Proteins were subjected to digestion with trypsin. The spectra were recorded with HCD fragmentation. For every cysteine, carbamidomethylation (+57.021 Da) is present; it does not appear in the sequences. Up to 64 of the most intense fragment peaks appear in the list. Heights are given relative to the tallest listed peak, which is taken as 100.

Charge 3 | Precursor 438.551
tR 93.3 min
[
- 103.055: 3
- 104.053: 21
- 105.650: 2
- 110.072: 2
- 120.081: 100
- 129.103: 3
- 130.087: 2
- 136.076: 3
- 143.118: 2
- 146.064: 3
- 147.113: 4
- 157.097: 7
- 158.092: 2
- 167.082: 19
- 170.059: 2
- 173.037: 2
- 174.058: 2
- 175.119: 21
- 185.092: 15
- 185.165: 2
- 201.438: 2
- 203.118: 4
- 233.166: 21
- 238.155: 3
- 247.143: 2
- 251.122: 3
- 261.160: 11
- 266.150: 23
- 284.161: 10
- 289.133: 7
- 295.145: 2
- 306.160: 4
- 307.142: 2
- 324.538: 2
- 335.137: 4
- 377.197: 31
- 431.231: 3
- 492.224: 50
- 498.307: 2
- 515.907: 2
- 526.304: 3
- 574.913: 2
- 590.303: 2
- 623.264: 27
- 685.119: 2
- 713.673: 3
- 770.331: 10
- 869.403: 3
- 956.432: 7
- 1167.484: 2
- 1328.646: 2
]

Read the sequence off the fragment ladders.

Precursor m/z = 438.551, charge = 3+, neutral mass = 1312.631 Da.

Stepping through the y ions from the C-terminus, beginning from water plus a proton (19.018):
y1 175.119: +156.101 = R
y2 306.160: +131.041 = M
y3 377.197: +71.037 = A
y4 492.224: +115.027 = D
y5 623.264: +131.040 = M
y6 770.331: +147.067 = F
y7 869.403: +99.072 = V
y8 956.432: +87.029 = S
From the last y ion to the intact peptide (MH+): 357.21 = an unread stretch

Reading, N- to C-terminus: <gap 357.21>SVFMDAMR (unresolved stretches are given as masses).

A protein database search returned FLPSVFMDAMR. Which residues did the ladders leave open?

357.21: FLP, 357.205 by calculation
The whole peptide comes to 1312.631 Da, against 1312.631 measured.

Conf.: 99%
Annotated peaks:
y1	175.119
y2	306.160
y3	377.197
y4	492.224
y5	623.264
y6	770.331
y7	869.403
y8	956.432
b2	261.160
y1-NH3	158.092
y2-NH3	289.133
b5-H2O	526.304
a2	233.166
internal-PS-CO	157.097
internal-PS-H2O	167.082
internal-PS	185.092
internal-VF	247.143
internal-PSV-H2O	266.150
internal-PSV	284.161
internal-PSVF	431.231
imm M	104.053
imm F	120.081